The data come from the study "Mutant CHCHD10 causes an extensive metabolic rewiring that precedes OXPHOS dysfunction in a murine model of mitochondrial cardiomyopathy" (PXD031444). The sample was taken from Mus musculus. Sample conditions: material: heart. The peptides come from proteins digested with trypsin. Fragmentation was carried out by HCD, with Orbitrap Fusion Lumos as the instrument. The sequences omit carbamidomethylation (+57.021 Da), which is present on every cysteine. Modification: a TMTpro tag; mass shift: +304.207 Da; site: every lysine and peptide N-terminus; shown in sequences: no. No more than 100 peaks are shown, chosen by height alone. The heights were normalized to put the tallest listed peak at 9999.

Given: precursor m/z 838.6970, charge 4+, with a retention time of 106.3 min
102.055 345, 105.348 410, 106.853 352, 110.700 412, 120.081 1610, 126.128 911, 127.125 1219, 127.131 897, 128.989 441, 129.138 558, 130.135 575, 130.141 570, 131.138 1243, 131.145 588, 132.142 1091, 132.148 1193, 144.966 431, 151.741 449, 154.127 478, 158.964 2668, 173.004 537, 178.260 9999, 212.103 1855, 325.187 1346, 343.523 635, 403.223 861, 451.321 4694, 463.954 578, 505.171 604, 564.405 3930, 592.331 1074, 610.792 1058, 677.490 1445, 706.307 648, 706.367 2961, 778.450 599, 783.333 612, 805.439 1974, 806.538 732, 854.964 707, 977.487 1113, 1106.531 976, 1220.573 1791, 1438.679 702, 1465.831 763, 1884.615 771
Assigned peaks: 451.32 is y1; 564.41 is y2; 677.49 is y3; 806.54 is y4; 592.33 is b3; 706.37 is b4; 805.44 is b5; 977.49 is b7; 1106.53 is b8; 1220.57 is b10; 1438.68 is b12; 212.10 is PN internal; 325.19 is PNI internal; 102.06 is imm(E); 120.08 is imm(F); 126.13 is reporter ion; 127.13 is reporter ion; 127.13 is reporter ion; 129.14 is reporter ion; 130.14 is reporter ion; 130.14 is reporter ion; 131.14 is reporter ion; 131.15 is reporter ion; 132.14 is reporter ion; 132.15 is reporter ion
Likeliest peptide: DATNVGDEGGFAPNILENNEALELLK
Est. probability: 90%
Chemical formula: C134[13C]14H237N33[15N]4O50; Calculated monoisotopic mass: 3350.7491 Da; Precursor mass error: +2.9 ppm; Matched intensity: 60%; Bonds covered: 11 of 25; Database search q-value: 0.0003; Taxon: Mus musculus; Observed mass: 3350.759 Da; Order taken from the database: D1-T3, G6-D7, F11-A12, P13-L22